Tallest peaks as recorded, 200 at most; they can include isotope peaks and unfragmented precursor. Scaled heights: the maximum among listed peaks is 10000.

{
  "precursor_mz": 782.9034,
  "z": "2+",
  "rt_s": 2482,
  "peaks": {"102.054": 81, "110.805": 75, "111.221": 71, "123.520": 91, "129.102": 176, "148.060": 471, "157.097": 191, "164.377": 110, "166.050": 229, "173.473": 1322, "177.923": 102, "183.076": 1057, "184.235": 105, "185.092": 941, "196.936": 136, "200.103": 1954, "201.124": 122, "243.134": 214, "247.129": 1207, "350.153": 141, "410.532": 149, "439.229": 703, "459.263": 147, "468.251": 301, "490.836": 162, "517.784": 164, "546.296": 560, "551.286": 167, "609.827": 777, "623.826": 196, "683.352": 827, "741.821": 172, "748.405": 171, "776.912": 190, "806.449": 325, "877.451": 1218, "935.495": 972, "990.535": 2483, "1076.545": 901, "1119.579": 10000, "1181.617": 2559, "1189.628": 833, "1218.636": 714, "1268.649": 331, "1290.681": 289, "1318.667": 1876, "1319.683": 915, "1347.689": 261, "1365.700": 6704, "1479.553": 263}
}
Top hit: AQPSPARAPAELEVE
Est. probability: 0.99
Formula: C67H109N19O24
Theoretical neutral mass: 1563.7893 Da
Peak annotations:
m/z 1365.700: y13
m/z 1181.617: y11
m/z 200.103: b2
m/z 1318.667: b13
m/z 247.129: y2
m/z 183.076: b2-NH3
m/z 185.092: int. PS
m/z 1076.545: b11
m/z 1189.628: b12
m/z 683.352: y13²⁺
m/z 148.060: y1
m/z 1268.649: y12
m/z 1290.681: a13
m/z 1347.689: y13-H2O
m/z 243.134: int. EL
m/z 157.097: int. PS-CO
m/z 102.054: E immonium

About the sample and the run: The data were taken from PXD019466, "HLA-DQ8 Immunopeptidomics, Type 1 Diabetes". Sample organism: Homo sapiens. Recorded for this sample: material: B lymphoblastoid cells (EBV-transformed), HLA-DQ8 immunopurified peptides; extract: anti-HLA-DQ immunoaffinity, acid elution. These are peptides measured without any protease digest. Instrument: Orbitrap Fusion.